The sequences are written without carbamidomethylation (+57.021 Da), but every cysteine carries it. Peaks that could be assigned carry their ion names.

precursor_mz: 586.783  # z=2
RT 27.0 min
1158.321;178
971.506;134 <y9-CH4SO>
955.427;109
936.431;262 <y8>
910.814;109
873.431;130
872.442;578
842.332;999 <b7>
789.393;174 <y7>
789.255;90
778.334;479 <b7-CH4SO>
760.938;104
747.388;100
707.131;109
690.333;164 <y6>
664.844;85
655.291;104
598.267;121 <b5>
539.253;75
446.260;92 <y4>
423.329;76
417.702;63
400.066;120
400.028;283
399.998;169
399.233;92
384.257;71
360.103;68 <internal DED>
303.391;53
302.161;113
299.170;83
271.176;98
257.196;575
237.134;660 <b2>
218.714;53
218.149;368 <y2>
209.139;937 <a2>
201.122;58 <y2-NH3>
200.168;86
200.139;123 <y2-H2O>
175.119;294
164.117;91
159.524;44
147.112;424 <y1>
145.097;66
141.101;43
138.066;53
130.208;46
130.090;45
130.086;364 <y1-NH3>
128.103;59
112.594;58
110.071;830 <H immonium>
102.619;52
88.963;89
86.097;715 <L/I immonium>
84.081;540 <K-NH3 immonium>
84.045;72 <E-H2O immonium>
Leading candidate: HVM[+15.9949]VDEDIAK (confident, 99%)
Modified residues: oxidation on M3; Chemical formula: C49H81N13O18S; Bond coverage: 8 of 9; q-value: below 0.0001; Organism: Schistosoma mansoni

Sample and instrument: Organism of origin: Schistosoma mansoni. Experimental condition: material: esophageal fragment of adult worm; time: adult, 45 days after mouse infection. Proteins were cut into peptides with trypsin. The mass spectrometer was Q Exactive HF.